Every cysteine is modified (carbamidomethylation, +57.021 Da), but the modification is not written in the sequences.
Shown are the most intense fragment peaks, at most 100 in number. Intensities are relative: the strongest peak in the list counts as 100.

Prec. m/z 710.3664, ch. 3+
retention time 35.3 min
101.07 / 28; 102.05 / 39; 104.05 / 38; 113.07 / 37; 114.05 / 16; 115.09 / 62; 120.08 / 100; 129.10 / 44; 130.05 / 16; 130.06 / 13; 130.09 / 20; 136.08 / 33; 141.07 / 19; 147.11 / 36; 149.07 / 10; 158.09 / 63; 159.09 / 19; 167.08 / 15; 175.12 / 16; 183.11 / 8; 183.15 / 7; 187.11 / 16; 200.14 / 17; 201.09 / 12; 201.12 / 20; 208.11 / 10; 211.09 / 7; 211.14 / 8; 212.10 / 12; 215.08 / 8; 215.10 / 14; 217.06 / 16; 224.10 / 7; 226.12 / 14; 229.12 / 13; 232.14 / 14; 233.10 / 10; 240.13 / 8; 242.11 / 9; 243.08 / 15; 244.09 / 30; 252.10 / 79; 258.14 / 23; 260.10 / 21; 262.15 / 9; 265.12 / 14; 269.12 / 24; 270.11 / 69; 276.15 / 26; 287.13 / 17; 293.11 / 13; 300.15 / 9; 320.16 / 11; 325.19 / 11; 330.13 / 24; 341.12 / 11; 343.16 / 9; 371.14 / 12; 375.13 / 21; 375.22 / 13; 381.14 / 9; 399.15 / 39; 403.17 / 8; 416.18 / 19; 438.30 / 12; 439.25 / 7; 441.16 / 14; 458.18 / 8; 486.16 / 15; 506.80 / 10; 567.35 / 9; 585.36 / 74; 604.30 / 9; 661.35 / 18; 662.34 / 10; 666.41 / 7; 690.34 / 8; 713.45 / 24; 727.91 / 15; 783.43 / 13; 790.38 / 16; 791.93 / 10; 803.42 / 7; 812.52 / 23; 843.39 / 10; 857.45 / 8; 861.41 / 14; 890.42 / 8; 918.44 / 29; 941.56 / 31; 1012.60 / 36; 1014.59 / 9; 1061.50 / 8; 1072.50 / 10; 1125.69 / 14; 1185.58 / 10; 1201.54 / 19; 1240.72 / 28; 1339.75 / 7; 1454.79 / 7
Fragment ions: 101.07 Imm-Q, 102.05 Imm-E, 104.05 Imm-M, 129.10 y1-H2O+, 130.09 y1-NH3+, 147.11 y1+, 258.14 y2-H2O+, 265.12 b4-H2O++, 276.15 y2+, 300.15 internal DLA, 330.13 internal DVD, 343.16 internal QDV, 375.13 internal MQD, 375.22 y3+, 438.30 internal VKPL, 439.25 internal PLVE, 458.18 internal QDVD, 506.80 y9++, 567.35 y5-H2O+, 585.36 y5+, 713.45 y6+, 727.91 y13++, 783.43 y14-NH3++, 791.93 y14++, 812.52 y7+, 857.45 y15++, 941.56 y8+, 1012.60 y9+, 1125.69 y10+, 1240.72 y11+, 1454.79 y13+
Likeliest peptide: [Carbamyl]-SREMQDVDLAEVKPLVEK (confidence 99%)
Chemical formula: C90H153N25O32S
From protein: Protein NDRG1 (NDRG1, Q92597)
Neutral mass: 2128.077 Da
Order not shown by the fragments: S1-E3, D6-V7, P14-L15

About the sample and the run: Taxonomy: Homo sapiens. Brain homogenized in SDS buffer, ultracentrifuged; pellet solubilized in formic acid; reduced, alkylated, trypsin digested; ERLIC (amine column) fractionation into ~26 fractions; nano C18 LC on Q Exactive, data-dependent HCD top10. The sample: run type: fraction series; material: post-mortem brain tissue; clinical group: dementia; fraction: ERLIC fraction 12. The protease used was trypsin. Peptides were fragmented with HCD.